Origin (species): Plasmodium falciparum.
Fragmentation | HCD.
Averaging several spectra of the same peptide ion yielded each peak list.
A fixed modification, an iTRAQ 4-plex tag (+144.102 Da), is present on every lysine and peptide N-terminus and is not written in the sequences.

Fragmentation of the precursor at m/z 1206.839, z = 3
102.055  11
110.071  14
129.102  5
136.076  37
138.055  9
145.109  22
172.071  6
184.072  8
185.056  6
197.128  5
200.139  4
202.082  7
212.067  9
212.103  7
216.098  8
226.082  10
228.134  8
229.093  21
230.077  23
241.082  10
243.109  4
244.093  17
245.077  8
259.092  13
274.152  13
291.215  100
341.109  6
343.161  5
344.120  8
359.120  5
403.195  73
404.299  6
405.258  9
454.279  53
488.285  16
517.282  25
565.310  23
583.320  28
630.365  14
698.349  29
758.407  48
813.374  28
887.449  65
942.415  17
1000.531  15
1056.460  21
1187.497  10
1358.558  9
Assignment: EEIIEELNDNNDENDDTNGNMNEDDEYK (prob. 0.99)
Formula: C139[13C]6H220N38[15N]2O66S
Intensity explained: 86%
Backbone bonds with an ion: 14 of 27
Residues the ladder does not order: I3-E5, N8-N18, G19-N20
Peak assignments:
m/z 102.06: imm E
m/z 136.08: imm Y
m/z 145.11: intact tag
m/z 172.07: int NG
m/z 200.14: int LN-CO
m/z 202.08: int ND-CO
m/z 216.10: int TN
m/z 226.08: int EN-H2O
m/z 228.13: int LN
m/z 229.09: int NN
m/z 230.08: int ND
m/z 241.08: int EE-H2O
m/z 244.09: int EN
m/z 245.08: int DE
m/z 259.09: int EE
m/z 274.15: b1+
m/z 291.22: y1+
m/z 341.11: int NDE-H2O
m/z 343.16: int LND
m/z 344.12: int NDN
m/z 359.12: int NDE
m/z 403.20: b2+
m/z 454.28: y2+
m/z 488.29: a3+
m/z 565.31: y3-H2O+
m/z 583.32: y3+
m/z 698.35: y4+
m/z 758.41: b5+
m/z 813.37: y5+
m/z 887.45: b6+
m/z 942.42: y6+
m/z 1000.53: b7+
m/z 1056.46: y7+
m/z 1187.50: y8+
m/z 1358.56: y10+